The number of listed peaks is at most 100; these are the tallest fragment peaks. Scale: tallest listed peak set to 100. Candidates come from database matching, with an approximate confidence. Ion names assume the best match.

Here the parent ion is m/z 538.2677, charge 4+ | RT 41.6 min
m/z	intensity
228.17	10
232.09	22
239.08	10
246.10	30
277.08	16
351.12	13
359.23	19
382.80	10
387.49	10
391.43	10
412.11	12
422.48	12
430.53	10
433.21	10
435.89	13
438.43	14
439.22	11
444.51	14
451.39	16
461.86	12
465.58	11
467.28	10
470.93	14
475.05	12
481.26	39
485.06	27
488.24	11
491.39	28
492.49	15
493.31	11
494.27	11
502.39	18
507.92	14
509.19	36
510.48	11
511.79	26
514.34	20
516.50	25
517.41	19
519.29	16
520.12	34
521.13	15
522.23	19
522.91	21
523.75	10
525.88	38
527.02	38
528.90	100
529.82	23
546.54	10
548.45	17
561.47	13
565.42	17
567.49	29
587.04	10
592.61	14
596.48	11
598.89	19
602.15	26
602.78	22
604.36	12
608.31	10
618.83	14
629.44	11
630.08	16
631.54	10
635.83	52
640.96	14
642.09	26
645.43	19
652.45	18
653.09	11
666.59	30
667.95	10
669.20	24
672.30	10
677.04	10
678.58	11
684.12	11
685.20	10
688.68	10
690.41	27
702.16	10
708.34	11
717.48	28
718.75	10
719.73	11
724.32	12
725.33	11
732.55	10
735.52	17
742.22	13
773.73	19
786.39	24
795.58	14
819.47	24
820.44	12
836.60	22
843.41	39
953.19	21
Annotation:
- 246.10: y2 +VK
- 561.47: y5 +GEE
- 690.41: y6 +E
- 819.47: y7 +E
- 351.12: b2 +H(+57.02)R
- 604.36: b5 +PGV
- 666.59: b12 2+
- 795.58: b14 2+ +EE
- 953.19: b17 2+ +GEE
- 635.83: b17 3+
- 528.90: b10-H2O 2+
- 717.48: b6 or y13 2+
- 820.44: y7 isotope
Candidate: H(+57.02)RPGVLGGENEKEEGEEVK (confidence 0.30) or (+57.02)-HRPGVLGGENEKEEGEEVK (confidence 0.25)

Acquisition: Species of origin: Canis lupus familiaris. Sample conditions: strain: MDCK; material: extracellular vesicles from conditioned medium; medium: MEM with 5% exosome-depleted FBS; extract: ultracentrifugation pellet, tryptic digest. Proteins were proteolysed with trypsin. Run on LTQ Orbitrap Elite. Expect fragment mass errors of up to 0.5 m/z.